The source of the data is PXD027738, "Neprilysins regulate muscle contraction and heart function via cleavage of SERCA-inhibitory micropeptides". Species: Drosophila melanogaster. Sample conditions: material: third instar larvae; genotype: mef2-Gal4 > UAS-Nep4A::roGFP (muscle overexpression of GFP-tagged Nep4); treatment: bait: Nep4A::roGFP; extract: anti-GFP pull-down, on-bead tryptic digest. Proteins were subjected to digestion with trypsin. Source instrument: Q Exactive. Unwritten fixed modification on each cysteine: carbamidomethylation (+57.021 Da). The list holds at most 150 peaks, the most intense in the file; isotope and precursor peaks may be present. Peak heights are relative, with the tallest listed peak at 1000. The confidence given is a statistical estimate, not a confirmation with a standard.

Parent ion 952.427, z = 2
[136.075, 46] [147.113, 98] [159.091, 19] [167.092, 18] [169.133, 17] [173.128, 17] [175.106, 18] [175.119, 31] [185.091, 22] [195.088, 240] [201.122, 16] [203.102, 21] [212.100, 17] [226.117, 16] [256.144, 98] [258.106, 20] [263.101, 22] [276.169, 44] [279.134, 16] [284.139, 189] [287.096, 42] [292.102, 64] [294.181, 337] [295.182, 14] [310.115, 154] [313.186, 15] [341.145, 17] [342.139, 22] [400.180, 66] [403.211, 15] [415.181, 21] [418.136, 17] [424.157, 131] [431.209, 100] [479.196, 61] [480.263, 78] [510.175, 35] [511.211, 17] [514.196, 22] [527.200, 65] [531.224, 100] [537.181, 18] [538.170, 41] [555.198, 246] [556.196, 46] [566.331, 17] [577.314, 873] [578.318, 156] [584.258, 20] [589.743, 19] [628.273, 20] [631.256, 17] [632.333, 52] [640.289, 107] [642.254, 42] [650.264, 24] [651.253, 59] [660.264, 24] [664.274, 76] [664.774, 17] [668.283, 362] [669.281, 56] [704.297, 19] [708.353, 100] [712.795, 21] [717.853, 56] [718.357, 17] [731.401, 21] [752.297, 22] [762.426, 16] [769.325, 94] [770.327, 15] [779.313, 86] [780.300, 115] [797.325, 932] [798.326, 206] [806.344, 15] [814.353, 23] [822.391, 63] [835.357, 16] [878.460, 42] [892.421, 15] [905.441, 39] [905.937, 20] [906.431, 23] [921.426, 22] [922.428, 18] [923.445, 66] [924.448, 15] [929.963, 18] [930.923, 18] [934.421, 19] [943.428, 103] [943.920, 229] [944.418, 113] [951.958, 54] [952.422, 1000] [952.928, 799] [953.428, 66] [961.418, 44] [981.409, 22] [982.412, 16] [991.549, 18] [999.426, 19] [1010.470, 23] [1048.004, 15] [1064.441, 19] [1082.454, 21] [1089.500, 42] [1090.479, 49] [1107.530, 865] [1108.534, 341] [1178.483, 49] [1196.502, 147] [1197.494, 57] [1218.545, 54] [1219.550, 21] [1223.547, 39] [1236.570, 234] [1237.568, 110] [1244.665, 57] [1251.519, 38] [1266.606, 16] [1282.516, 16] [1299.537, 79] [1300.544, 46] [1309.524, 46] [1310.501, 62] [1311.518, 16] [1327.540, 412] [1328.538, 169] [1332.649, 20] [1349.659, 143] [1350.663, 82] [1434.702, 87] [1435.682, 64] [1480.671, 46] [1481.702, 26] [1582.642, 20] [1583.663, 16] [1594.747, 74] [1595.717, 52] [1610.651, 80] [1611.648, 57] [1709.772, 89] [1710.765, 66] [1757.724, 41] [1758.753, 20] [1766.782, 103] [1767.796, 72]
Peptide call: HGDNMLEPSTNMPWFK (99%)
Formula: C84H122N22O25S2
Cleavages seen: 15 of 15
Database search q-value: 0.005
Peptide ends: one end was not made by the enzyme
Order not fixed by the main ion series: none
Peak assignments: 952.422 is precursor^2+, 797.325 is b7, 577.314 is y4, 1107.530 is y9, 952.928 is precursor^2+ M+1, 1327.540 is b12, 668.283 is b6, 1108.534 is y9 M+1, 294.181 is y2, 555.198 is b5, 195.088 is b2, 1236.570 is y10, 943.920 is precursor-NH3^2+, 798.326 is b7 M+1, 284.139 is int(PW), 1328.538 is b12 M+1, 578.318 is y4 M+1, 310.115 is b3, 1196.502 is b11, 1349.659 is y11, 424.157 is b4, 780.300 is b7-NH3, 944.418 is precursor-NH3^2+ M+1, 1237.568 is y10 M+1, 640.289 is a6, 943.428 is precursor-H2O^2+, 1766.782 is y15, 431.209 is int(PWF), 708.353 is y5, 531.224 is int(PSTNM), 147.113 is y1, 256.144 is int(PW-CO), 769.325 is a7, 1709.772 is y14, 779.313 is b7-H2O, 1350.663 is y11 M+1, 1299.537 is a12, 480.263 is y3, 664.274 is b12^2+, 1594.747 is y13, 1767.796 is y15 M+1, 953.428 is precursor^2+ M+2, 1710.765 is y14 M+1, 400.180 is int(PSTN), 923.445 is y7, 527.200 is a5, 292.102 is b3-H2O, 822.391 is y6, 1310.501 is b12-NH3, 651.253 is b6-NH3, 669.281 is b6 M+1, 1178.483 is b11-H2O, 1309.524 is b12-H2O, 1300.544 is a12 M+1, 276.169 is y2-H2O, 287.096 is int(GDN), 538.170 is b5-NH3, 905.441 is y7-H2O, 650.264 is b6-H2O, 1010.470 is y8, 981.409 is b9, 185.091 is int(PS), 712.795 is b13^2+, 415.181 is int(MPW), 1082.454 is b10, 628.273 is int(PSTNMP), 159.091 is imm(W), 1064.441 is b10-H2O, 589.743 is b11-H2O^2+, 167.092 is a2, 537.181 is b5-H2O, 664.774 is b12^2+ M+1, 982.412 is b9 M+1, 770.327 is a7 M+1, 924.448 is y7 M+1, 295.182 is y2 M+1